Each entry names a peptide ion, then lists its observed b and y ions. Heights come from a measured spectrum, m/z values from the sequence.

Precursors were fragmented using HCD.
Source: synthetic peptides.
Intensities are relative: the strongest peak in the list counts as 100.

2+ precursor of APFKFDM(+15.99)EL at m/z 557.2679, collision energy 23
1042.4915 = 7 "y8"
982.4339 = 27 "b8"
945.4387 = 38 "y7"
853.3913 = 19 "b7"
798.3702 = 12 "y6"
706.3559 = 7 "b6"
670.2753 = 4 "y5"
591.3289 = 3 "b5"
523.2068 = 3 "y4"
521.7493 = 100 "y8++"
491.7206 = 57 "b8++"
473.2230 = 4 "y7++"
444.2605 = 5 "b4"
427.1993 = 6 "b7++"
408.1799 = 7 "y3"
316.1656 = 5 "b3"
261.1445 = 5 "y2"
169.0972 = 19 "b2"
132.1019 = 17 "y1"

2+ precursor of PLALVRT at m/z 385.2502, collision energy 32
672.4403 = 60 "y6"
559.3562 = 100 "y5"
488.3191 = 15 "y4"
375.2350 = 6 "y3"
282.1812 = 6 "b3"
276.1666 = 2 "y2"
211.1441 = 14 "b2"

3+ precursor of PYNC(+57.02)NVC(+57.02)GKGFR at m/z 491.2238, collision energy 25
1097.4979 = 1 "y9"
937.4672 = 5 "y8"
823.4243 = 4 "y7"
748.3083 = 6 "b6"
724.3559 = 22 "y6"
687.8057 = 78 "y11++"
649.2399 = 9 "b5"
606.2740 = 100 "y10++"
564.3253 = 18 "y5"
549.2526 = 19 "y9++"
535.1970 = 2 "b4"
507.3038 = 3 "y4"
469.2373 = 4 "y8++"
412.2158 = 4 "y7++"
379.2088 = 15 "y3"
375.1663 = 5 "b3"
362.6816 = 8 "y6++"
322.1874 = 1 "y2"
282.6663 = 3 "y5++"
261.1234 = 14 "b2"
175.1190 = 3 "y1"

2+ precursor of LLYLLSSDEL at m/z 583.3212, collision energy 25
1034.5404 = 29 "b9"
939.4670 = 12 "y8"
905.4979 = 28 "b8"
776.4036 = 12 "y7"
703.4389 = 15 "b6"
663.3196 = 13 "y6"
616.4069 = 57 "b5"
550.2355 = 48 "y5"
503.3228 = 74 "b4"
463.2035 = 18 "y4"
390.2387 = 59 "b3"
376.1714 = 12 "y3"
227.1754 = 24 "b2"
132.1019 = 100 "y1"

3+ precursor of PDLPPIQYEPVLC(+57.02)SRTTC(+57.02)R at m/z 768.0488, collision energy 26
1103.0432 = 10 "y18++"
1045.5297 = 14 "y17++"
988.9877 = 100 "y16++"
940.4613 = 67 "y15++"
835.3929 = 14 "y13++"
771.3636 = 14 "y12++"
625.3106 = 5 "y10++"
423.2238 = 10 "b4"
326.1711 = 29 "b3"
213.0870 = 33 "b2"